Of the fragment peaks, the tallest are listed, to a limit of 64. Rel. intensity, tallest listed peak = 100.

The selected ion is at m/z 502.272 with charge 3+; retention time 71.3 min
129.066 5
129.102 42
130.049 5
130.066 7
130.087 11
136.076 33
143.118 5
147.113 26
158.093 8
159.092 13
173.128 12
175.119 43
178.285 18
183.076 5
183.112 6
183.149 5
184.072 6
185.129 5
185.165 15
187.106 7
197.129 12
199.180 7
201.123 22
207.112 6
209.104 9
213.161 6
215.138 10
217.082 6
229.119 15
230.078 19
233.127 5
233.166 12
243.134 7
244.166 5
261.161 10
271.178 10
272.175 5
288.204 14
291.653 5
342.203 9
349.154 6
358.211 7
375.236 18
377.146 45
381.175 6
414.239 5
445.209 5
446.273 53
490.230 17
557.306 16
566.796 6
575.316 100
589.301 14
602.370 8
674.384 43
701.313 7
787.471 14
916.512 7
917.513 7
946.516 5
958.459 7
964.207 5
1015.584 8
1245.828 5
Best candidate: NDFIVELVEASLR (prob. 99%)
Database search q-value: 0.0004
Precursor neutral mass: 1503.794 Da
Order not shown by the fragments: N1-D2
Fragment assignments: 175.119 [y1] | 288.204 [y2] | 375.236 [y3] | 446.273 [y4] | 575.316 [y5] | 674.384 [y6] | 787.471 [y7] | 916.512 [y8] | 1015.584 [y9] | 230.078 [b2] | 377.146 [b3] | 490.230 [b4] | 589.301 [b5] | 158.093 [y1-NH3] | 271.178 [y2-NH3] | 358.211 [y3-NH3] | 557.306 [y5-H2O] | 701.313 [b6-NH3] | 349.154 [a3] | 173.128 [int SL-CO] | 183.112 [int SL-H2O] | 185.165 [int IV-CO] | 201.123 [int SL] | 213.161 [int IV] | 215.138 [int EL-CO] | 229.119 [int VE] | 233.166 [int FI-CO] | 243.134 [int EL] | 261.161 [int FI] | 342.203 [int IVE] | 917.513 [y8 iso1]

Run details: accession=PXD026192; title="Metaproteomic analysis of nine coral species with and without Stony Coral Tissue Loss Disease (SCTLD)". Sample details: organism: Pseudodiploria strigosa; material: coral nubbin (tissue with skeleton). For digestion, trypsin was used. The instrument was Orbitrap Fusion Lumos.